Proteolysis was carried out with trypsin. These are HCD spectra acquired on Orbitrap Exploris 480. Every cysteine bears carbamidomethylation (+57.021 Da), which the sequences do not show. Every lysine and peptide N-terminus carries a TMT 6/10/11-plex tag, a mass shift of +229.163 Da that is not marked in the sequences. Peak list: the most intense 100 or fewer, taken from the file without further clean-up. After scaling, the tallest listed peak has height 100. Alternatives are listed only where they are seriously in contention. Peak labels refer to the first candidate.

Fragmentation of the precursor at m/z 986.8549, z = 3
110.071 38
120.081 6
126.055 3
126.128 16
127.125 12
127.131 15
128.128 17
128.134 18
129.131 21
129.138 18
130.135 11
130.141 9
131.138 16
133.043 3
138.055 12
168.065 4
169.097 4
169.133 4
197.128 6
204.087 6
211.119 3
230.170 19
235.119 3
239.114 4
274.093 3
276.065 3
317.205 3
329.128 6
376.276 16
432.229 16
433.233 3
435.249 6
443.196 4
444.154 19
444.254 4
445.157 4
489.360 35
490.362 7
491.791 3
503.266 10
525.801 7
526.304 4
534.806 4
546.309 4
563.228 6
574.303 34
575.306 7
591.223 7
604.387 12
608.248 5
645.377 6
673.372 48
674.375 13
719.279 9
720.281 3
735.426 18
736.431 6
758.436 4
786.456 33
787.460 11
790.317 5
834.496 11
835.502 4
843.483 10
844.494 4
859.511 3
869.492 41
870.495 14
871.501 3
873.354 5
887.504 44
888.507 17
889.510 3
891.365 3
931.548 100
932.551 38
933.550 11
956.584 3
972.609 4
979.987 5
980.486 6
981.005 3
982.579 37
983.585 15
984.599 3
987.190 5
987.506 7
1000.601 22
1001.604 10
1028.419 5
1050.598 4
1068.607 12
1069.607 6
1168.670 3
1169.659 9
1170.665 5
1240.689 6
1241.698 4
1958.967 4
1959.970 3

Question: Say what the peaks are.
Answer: 376.276 y1 +K, 489.360 y2 +L, 604.387 y3 +D, 735.426 y4 +M, 834.496 y5 +V, 931.548 y6 +P, 1068.607 y7 +H, 534.806 y7++, 1169.659 y8 +T, 1240.689 y9 +A, 1958.967 y15, 979.987 y15++, 317.205 b1 +S, 432.229 b2 +D, 503.266 b3 +A, 574.303 b4 +A, 673.372 b5 +V, 786.456 b6 +L, 887.504 b7 +T, 1168.670 b10 +IPA, 1050.598 y7-H2O, 525.801 y7-H2O++, 869.492 b7-H2O, 982.579 b8-H2O, 546.309 a4, 645.377 a5, 859.511 a7, 169.097 internal PA, 169.133 internal PV-CO, 197.128 internal PV, 211.119 internal TH-CO, 235.119 internal HP, 239.114 internal TH, 276.065 internal CD, 329.128 internal PAC, 443.196 internal PVMD, 444.154 internal PACD, 591.223 internal PACDF, 719.279 internal PACDFQ, 110.071 H immonium, 120.081 F immonium, 133.043 C(cam) immonium, 230.170 tag ion, 126.128 tag reporter, 127.125 tag reporter, 127.131 tag reporter, 128.128 tag reporter, 128.134 tag reporter, 129.131 tag reporter, 129.138 tag reporter, 130.135 tag reporter, 130.141 tag reporter, 131.138 tag reporter, 433.233 b2 13C, 445.157 internal PACD 13C, 490.362 y2 13C, 526.304 y7-H2O++ 13C, 575.306 b4 13C, 674.375 b5 13C, 720.281 internal PACDFQ 13C, 736.431 y4 13C, 787.460 b6 13C, 835.502 y5 13C, 870.495 b7-H2O 13C, 871.501 b7-H2O 13C2, 888.507 b7 13C, 889.510 b7 13C2, 932.551 y6 13C, 933.550 y6 13C2, 980.486 y15++ 13C, 983.585 b8-H2O 13C, 1069.607 y7 13C, 1170.665 y8 13C, 1241.698 y9 13C, 1959.970 y15 13C

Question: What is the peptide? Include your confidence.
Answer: SDAAVLTIPACDFQATHPVMDLK
Estimated probability: 0.99

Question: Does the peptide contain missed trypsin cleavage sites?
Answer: No site was missed.

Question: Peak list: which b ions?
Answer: b1, b2, b3, b4, b5, b6, b7 and b10.

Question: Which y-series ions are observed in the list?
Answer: y1, y2, y3, y4, y5, y6, y7, y8, y9 and y15.

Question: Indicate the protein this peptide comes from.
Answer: Interleukin-6 receptor subunit beta (IL6ST, P40189), residues 409 to 431.